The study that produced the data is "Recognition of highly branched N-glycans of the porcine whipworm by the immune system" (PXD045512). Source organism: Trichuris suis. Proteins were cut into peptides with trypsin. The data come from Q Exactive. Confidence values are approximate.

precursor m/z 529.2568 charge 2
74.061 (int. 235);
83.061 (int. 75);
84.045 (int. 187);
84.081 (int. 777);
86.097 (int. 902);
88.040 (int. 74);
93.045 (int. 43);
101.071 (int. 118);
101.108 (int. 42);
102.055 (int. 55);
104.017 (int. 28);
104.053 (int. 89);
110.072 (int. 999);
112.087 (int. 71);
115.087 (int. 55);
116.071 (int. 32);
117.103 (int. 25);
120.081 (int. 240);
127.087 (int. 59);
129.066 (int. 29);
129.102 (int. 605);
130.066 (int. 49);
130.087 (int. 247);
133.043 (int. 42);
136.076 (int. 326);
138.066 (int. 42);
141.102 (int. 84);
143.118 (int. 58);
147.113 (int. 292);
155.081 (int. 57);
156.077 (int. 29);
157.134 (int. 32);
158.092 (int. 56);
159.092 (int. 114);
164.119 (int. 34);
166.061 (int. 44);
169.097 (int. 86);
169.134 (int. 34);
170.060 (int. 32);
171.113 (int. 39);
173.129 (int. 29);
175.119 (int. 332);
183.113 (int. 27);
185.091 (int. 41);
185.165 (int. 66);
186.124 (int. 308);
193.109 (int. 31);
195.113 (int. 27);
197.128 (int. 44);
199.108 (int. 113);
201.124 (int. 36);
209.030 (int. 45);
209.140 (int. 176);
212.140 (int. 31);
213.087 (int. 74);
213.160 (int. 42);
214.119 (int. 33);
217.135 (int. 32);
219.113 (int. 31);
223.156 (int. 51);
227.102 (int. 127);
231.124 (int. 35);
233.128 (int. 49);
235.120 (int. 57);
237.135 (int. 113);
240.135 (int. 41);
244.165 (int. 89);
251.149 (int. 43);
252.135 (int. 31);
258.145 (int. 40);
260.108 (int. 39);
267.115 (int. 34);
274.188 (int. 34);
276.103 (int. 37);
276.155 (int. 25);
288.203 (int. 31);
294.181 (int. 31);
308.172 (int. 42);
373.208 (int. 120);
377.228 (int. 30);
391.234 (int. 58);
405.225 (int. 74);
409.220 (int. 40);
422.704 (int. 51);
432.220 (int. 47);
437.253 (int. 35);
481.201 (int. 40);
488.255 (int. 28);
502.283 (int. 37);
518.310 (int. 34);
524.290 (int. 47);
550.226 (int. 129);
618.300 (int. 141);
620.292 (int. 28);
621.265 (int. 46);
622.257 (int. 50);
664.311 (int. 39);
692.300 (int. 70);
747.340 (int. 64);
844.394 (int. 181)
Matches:
#1 NVPEWAADR [very likely, 90%]
Formula: C46H68N14O15; Precursor mass error: +0.2 ppm; Bond coverage: 5 of 8; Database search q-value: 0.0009; Measured neutral mass: 1056.499 Da
Annotation: y1 (175.119), y4 (432.220), y5 (618.300), y6 (747.340), y7 (844.394), y7^2 (422.704), b2 (214.119), y1-17 (158.092), a2 (186.124), immonium E-18 (84.045), immonium D (88.040), immonium E (102.055), immonium R-17 (112.087), immonium W (159.092)